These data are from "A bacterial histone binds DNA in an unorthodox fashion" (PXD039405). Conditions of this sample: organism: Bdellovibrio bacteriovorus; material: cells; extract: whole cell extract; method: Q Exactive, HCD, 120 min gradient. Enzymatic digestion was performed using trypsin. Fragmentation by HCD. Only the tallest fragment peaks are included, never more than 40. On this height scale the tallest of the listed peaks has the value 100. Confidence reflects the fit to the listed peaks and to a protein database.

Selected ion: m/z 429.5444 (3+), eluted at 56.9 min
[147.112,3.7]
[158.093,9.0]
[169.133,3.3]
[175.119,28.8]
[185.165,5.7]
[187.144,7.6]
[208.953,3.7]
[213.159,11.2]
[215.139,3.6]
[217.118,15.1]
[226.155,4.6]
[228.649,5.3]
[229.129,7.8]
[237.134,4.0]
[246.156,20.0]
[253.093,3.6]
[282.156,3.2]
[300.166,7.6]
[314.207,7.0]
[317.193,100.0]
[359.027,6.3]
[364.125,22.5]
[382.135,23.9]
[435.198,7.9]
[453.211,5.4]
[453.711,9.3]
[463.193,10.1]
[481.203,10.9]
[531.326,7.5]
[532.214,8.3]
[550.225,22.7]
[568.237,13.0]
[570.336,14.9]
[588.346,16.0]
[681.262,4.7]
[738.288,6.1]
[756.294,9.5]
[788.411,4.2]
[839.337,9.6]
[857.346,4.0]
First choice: EDHVSMGTIAAR (prob. 99%)
PTMs: none | Precursor error: +2.2 ppm | Backbone bonds with an ion: 9 of 11 | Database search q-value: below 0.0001 | Stretches of unproven order: E1-H3
Interpreted peaks:
mz,ion
175.119,y1
246.156,y2
317.193,y3
531.326,y5
588.346,y6
382.135,b3
481.203,b4
568.237,b5
756.294,b7
857.346,b8
158.093,y1-17
229.129,y2-17
300.166,y3-17
570.336,y6-18
788.411,y8-18
364.125,b3-18
463.193,b4-18
550.225,b5-18
681.262,b6-18
738.288,b7-18
839.337,b8-18
453.211,a4
187.144,internal TI-28
215.139,internal TI
237.134,internal HV
253.093,internal DH